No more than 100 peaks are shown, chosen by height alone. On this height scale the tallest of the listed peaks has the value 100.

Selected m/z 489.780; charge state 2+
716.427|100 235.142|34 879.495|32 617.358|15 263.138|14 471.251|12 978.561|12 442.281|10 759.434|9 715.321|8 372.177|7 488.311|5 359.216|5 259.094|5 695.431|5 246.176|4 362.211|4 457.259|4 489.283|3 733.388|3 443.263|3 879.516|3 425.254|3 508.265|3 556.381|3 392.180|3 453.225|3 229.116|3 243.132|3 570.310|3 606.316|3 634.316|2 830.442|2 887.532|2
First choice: VYVEELVK
Est. probability: 95%
Other candidates: none
PTMs: none
Elemental formula: C46H75N9O14
Cleavages seen: 4 of 7
What each peak is: y6 716.427 | a2 235.142 | y7 879.495 | y5 617.358 | b2 263.138 | int VEEL 471.251 | parent 978.561 | int EE 259.094 | b3 362.211 | b6 733.388

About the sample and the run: Species: Xenopus laevis. Recorded for this sample: material: chromatin immunoprecipitate from sperm nuclei replicated in egg extract; extract: formaldehyde cross-linked chromatin immunoprecipitation, in-gel tryptic digest. Digested with trypsin. Mass spectrometer used: TripleTOF 4600.